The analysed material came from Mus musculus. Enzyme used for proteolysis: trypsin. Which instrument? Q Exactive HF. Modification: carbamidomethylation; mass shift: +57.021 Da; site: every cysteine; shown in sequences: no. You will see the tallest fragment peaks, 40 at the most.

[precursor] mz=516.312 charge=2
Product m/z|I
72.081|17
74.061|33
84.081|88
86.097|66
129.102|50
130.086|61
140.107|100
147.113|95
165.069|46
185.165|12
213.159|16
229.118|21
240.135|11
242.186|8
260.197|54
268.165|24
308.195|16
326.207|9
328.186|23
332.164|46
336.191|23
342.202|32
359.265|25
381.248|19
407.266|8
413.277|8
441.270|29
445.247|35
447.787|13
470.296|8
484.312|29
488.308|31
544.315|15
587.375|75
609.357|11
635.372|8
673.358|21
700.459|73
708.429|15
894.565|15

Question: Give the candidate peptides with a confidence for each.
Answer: M[+15.9949]K[+56.0262]LVEVIK [90%]

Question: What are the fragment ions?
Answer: 147.113: y1, 84.081: K-NH3 immonium, 587.375: y5, 700.459: y6, 86.097: L/I immonium, 130.086: y1-NH3, 260.197: y2, 129.102: y1-H2O, 332.164: b2, 445.247: b3, 342.202: internal-LVE, 488.308: y4, 484.312: p-CH4SO²⁺, 441.270: internal-LVEV, 359.265: y3, 268.165: b2-CH4SO, 328.186: internal-VEV, 229.118: internal-VE, 673.358: b5, 381.248: b3-CH4SO, 72.081: V immonium, 213.159: internal-LV, 544.315: b4, 708.429: b6-CH4SO, 185.165: internal-LV-CO, 609.357: b5-CH4SO, 470.296: y4-H2O, 242.186: y2-H2O

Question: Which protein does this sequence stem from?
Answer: Hydroxyacyl-coenzyme A dehydrogenase, mitochondrial (Hadh, Q61425), residues 178 to 185.

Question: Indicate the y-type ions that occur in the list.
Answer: y1, y2, y3, y4, y5 and y6.

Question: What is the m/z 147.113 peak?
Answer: m/z 147.113 is identified as y1, representing the last residue (K), charge 1+.

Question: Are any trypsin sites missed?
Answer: It has none.